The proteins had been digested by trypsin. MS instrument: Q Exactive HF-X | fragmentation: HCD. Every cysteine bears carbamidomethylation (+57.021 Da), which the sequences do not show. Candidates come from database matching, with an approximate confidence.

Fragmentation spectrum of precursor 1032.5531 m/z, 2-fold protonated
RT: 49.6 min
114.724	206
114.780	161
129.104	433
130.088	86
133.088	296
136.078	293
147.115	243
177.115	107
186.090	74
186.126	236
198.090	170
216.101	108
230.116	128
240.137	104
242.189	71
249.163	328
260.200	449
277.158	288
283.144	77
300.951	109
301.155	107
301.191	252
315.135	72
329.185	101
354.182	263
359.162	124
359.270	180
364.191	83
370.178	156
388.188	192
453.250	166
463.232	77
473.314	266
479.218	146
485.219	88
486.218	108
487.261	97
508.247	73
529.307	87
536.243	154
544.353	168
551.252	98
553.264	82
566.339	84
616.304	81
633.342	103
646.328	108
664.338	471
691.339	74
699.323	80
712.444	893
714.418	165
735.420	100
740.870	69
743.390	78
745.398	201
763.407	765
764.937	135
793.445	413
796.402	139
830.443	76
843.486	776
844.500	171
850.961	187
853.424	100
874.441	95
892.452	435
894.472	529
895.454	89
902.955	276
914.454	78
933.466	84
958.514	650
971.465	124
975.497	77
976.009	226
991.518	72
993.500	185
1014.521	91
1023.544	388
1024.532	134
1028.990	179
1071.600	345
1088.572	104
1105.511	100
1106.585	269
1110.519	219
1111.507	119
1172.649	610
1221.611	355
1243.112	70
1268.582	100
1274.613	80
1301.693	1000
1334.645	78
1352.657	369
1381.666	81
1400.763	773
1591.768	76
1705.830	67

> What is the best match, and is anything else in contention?
IYSDGKVETIDMPAANVLK
How sure: 99%

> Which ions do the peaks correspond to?
1301.693 y(12) | 712.444 y(7) | 843.486 y(8) | 1400.763 y(13) | 763.407 b(7) | 958.514 y(9) | 1172.649 y(11) | 894.472 y(17)++ | 664.338 b(6) | 260.200 y(2) | 892.452 b(8) | 129.104 y(1)-H2O | 793.445 y(15)++ | 1023.544 prec-H2O++ | 1352.657 b(12) | 1221.611 b(11) | 1071.600 y(10) | 249.163 a(2) | 136.078 immonium Y | 277.158 b(2) | 902.955 b(17)++ | 1106.585 b(10) | 473.314 y(4) | 354.182 int(PAAN) | 147.115 y(1) | 186.126 int(GK) | 976.009 y(18)++ | 745.398 b(7)-H2O | 388.188 int(SDGK) | 850.961 y(16)++ | 993.500 b(9) | 359.270 y(3) | 544.353 y(5) | 453.250 int(PAANV) | 536.243 b(5) | 479.218 b(4) | 796.402 b(15)++ | 764.937 y(14)++ | 646.328 b(6)-H2O | 301.155 int(DGK) | 1088.572 b(10)-H2O | 240.137 int(PAA) | 853.424 b(16)++ | 874.441 b(8)-H2O | 130.088 y(1)-NH3 | 566.339 int(PAANVL) | 364.191 b(3) | 1334.645 b(12)-H2O | 975.497 b(9)-H2O | 186.090 int(AN) | 508.247 a(5) | 242.189 y(2)-H2O | 1705.830 b(16)

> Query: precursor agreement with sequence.
Calculation gives m/z 1032.5377, hence an error of +14.9 ppm.